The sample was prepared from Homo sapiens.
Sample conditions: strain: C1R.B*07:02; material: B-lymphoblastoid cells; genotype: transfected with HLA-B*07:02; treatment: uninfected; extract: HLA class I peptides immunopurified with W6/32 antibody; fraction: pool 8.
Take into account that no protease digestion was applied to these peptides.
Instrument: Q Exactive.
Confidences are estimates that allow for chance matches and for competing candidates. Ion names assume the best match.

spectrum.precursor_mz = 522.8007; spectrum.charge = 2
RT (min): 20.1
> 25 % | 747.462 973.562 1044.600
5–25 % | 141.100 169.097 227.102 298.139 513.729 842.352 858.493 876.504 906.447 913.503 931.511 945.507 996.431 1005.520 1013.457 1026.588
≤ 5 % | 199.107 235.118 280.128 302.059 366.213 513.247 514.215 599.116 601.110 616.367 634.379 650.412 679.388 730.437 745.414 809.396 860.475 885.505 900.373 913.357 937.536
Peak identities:
ion	m/z
y3 +PHI	366.213
y5 +KR	650.412
y6 +P	747.462
y7 +E	876.504
y8 +P	973.562
b2 +AP	169.097
b3 +E	298.139
b6 +PKR	679.388
b8 +PH	913.503
y6-NH3	730.437
y7-H2O	858.493
b3-H2O	280.128
a2	141.100
a8	885.505
precursor	1044.600
internal-PE-CO	199.107
internal-PE	227.102
internal-PH	235.118
internal-PKRPH	616.367
Candidates, best first:
  APEPKRPHI - 0.99
PTMs: none | Calculated mass: 1043.5876 Da | Mass error: -0.7 ppm | Intensity explained: 72% | Bond coverage: 6 of 8 | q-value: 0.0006 | Source protein: Zinc fingers and homeoboxes protein 2 (ZHX2, Q9Y6X8) | Species: Homo sapiens | Neutral mass: 1043.587 Da